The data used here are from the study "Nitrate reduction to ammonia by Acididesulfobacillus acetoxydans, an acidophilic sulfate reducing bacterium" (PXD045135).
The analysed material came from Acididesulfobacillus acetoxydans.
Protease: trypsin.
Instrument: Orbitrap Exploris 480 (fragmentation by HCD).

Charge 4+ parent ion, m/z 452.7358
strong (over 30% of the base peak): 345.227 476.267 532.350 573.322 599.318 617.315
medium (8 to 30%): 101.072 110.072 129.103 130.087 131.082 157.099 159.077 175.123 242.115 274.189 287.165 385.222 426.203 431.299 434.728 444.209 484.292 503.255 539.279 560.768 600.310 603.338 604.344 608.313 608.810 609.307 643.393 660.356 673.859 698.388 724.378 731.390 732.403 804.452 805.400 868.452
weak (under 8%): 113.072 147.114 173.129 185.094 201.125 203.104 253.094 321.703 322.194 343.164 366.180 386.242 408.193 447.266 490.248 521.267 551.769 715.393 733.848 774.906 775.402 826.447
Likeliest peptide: TGTTTIIDHHASPMAVR (0.99)
Elemental formula: C76H126N24O25S
Calculated monoisotopic mass: 1806.9047 Da
Error: +5.2 ppm
Share of listed intensity explained: 56%
Backbone bonds with an ion: 15 of 16
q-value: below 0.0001
Source protein: Amidohydrolase family (DEACI_0295, A0A8S0VYG4)
Protein positions: 120-136
Organism: Acididesulfobacillus acetoxydans
Observed mass: 1806.914 Da
Residues the ladder does not order: T1-G2
Identified fragments:
| m/z | ion |
|---|---|
| 175.123 | y1 |
| 274.189 | y2 |
| 345.227 | y3 |
| 476.267 | y4 |
| 573.322 | y5 |
| 287.165 | y5 2+ |
| 660.356 | y6 |
| 731.390 | y7 |
| 868.452 | y8 |
| 434.728 | y8 2+ |
| 503.255 | y9 2+ |
| 560.768 | y10 2+ |
| 617.315 | y11 2+ |
| 673.859 | y12 2+ |
| 724.378 | y13 2+ |
| 774.906 | y14 2+ |
| 159.077 | b2 |
| 539.279 | b10 2+ |
| 551.769 | y10-H2O 2+ |
| 608.313 | y11-H2O 2+ |
| 608.810 | y11-NH3 2+ |
| 242.115 | b3-H2O |
| 343.164 | b4-H2O |
| 444.209 | b5-H2O |
| 609.307 | b12-H2O 2+ |
| 131.082 | a2 |
| 157.099 | int. SP-CO |
| 185.094 | int. SP |
| 203.104 | int. TT |
| 253.094 | int. DH |
| 366.180 | int. IDH |
| 110.072 | H immonium |
| 775.402 | y14 2+ M+1 |
Probably co-isolated: RIDVDVQTGKVK, 3+, precursor 453.27. Ions: y1 147.114, b3 385.222, y4 431.299, b4 484.292, y5 532.350, b5 599.318, b6 698.388, b7 826.447